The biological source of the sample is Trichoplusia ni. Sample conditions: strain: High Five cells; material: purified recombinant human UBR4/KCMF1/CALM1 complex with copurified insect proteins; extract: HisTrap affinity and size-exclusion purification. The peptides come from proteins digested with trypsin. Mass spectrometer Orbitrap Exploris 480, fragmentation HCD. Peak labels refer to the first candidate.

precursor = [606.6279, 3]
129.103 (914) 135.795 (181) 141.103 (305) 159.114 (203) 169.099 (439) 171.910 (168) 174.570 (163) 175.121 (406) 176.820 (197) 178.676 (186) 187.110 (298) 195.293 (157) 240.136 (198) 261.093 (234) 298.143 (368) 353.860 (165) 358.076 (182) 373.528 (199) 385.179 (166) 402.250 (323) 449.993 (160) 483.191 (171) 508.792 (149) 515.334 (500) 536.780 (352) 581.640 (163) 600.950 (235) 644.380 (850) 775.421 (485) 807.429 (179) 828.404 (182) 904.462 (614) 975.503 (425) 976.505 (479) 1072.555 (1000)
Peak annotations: y1 = 175.121, y3 = 402.250, y4 = 515.334, y5 = 644.380, y6 = 775.421, y7 = 904.462, y8 = 975.503, y9 = 1072.555, y9^2+ = 536.780, b2 = 187.110, b2-H2O = 169.099, b3-H2O = 240.136, a2 = 159.114, int. EM = 261.093, int. PAE = 298.143, y8 isotope = 976.505
Best candidate: VSASDANTPAEMELLNR
Match probability: 0.99
Also possible: nothing close
Matched intensity: 63%
Bond coverage: 9 of 16